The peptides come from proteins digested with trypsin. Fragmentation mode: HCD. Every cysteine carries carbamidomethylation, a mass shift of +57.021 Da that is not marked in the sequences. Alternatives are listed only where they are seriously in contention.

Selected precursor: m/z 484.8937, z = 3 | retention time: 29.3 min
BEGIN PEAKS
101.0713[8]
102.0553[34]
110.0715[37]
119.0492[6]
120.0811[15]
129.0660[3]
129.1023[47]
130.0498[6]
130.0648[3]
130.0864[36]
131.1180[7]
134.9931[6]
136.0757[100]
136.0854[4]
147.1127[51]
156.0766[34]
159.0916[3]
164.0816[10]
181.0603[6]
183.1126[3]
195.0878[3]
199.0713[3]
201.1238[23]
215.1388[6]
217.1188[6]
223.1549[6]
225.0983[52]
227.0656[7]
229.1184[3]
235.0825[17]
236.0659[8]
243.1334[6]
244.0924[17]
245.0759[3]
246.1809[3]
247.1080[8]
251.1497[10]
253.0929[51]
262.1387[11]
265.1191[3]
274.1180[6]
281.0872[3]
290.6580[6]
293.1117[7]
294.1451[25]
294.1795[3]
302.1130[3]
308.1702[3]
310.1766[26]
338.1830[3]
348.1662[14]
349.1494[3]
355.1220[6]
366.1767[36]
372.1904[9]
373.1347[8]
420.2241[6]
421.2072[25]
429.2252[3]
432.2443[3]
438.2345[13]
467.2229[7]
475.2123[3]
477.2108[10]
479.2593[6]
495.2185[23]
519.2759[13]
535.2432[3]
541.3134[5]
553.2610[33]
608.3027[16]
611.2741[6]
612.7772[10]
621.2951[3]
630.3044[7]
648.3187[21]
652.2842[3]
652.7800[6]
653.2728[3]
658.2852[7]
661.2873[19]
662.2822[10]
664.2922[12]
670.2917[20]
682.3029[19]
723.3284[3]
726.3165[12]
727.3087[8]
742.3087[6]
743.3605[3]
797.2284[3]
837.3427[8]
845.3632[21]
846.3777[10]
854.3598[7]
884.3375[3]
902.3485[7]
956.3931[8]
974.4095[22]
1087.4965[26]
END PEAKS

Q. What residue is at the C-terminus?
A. Lysine, K.

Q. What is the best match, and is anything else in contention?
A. IN(deam)HLEYEDQYK 99%

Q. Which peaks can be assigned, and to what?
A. 101.0713 = imm Q, 102.0553 = imm E, 110.0715 = imm H, 129.1023 = y1-H2O, 130.0864 = y1-NH3, 136.0757 = imm Y, 147.1127 = y1, 201.1238 = a2, 215.1388 = int LE-CO, 223.1549 = int HL-CO, 225.0983 = int N(deam)H-CO, 227.0656 = int ED-H2O, 229.1184 = b2, 243.1334 = int LE, 244.0924 = int DQ, 245.0759 = int ED, 251.1497 = int HL, 253.0929 = int N(deam)H, 265.1191 = int EY-CO, 293.1117 = int EY, 310.1766 = y2, 338.1830 = a3, 348.1662 = b3-H2O, 349.1494 = b3-NH3, 355.1220 = int EDQ-H2O, 366.1767 = b3, 373.1347 = int EDQ, 420.2241 = y3-H2O, 421.2072 = y3-NH3, 438.2345 = y3, 479.2593 = b4, 495.2185 = int N(deam)HLE, 535.2432 = int LEYE, 553.2610 = y4, 608.3027 = b5, 612.7772 = y9(2+), 661.2873 = y10-H2O(2+), 664.2922 = y5-H2O, 670.2917 = y10(2+), 682.3029 = y5, 845.3632 = y6, 956.3931 = y7-H2O, 974.4095 = y7, 1087.4965 = y8

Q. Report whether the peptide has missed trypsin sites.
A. No missed sites.

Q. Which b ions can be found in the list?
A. b2, b3, b4 and b5.

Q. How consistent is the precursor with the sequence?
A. Error +1.6 ppm vs. calculated m/z 484.8929.

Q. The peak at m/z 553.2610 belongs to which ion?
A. The m/z 553.2610 peak is y4, meaning the last 4 residues (DQYK), charge 1+.